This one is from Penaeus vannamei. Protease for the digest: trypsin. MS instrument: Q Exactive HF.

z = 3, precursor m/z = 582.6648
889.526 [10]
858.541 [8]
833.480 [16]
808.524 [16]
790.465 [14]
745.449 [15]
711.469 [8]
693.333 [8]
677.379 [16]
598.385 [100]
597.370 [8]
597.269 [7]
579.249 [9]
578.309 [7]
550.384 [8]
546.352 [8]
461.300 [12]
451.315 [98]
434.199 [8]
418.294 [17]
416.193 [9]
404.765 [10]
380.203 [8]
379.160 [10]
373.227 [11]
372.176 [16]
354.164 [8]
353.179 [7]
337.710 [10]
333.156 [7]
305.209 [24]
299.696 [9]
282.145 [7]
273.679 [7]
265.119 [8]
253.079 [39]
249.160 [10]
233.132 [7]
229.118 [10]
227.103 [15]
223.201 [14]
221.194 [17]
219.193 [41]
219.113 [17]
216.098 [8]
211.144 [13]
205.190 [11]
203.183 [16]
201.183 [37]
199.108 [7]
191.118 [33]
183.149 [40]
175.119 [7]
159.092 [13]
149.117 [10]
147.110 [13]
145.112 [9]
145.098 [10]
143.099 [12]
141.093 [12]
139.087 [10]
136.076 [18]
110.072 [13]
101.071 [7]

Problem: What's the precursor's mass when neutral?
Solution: 1744.973 Da, from (m/z − 1.00728) × 3.

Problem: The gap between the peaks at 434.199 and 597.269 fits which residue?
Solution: Taking the difference yields 163.070, in agreement with tyrosine (Y), residue mass 163.063.

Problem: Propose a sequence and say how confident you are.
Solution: AFNTYILDPIFK[iTRAQ8plex]
Match confidence: 99%

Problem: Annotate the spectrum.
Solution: 136.076 imm. Y; 191.118 a2; 219.113 b2; 299.696 y2++; 333.156 b3; 379.160 int. NTY; 404.765 y4++; 416.193 b4-H2O; 434.199 b4; 451.315 y1; 579.249 b5-H2O; 597.269 b5; 598.385 y2; 711.469 y3; 808.524 y4

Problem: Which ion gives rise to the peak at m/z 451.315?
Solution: The peak at m/z 451.315 belongs to y1, i.e. the last residue (K), charge 1+.

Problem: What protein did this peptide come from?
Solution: Elongation factor 2 (C7M84_017234, A0A423SKS4), residues 276 to 287 (other genes whose proteins hold it: 2).

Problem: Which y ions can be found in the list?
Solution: y1, y2, y3 and y4.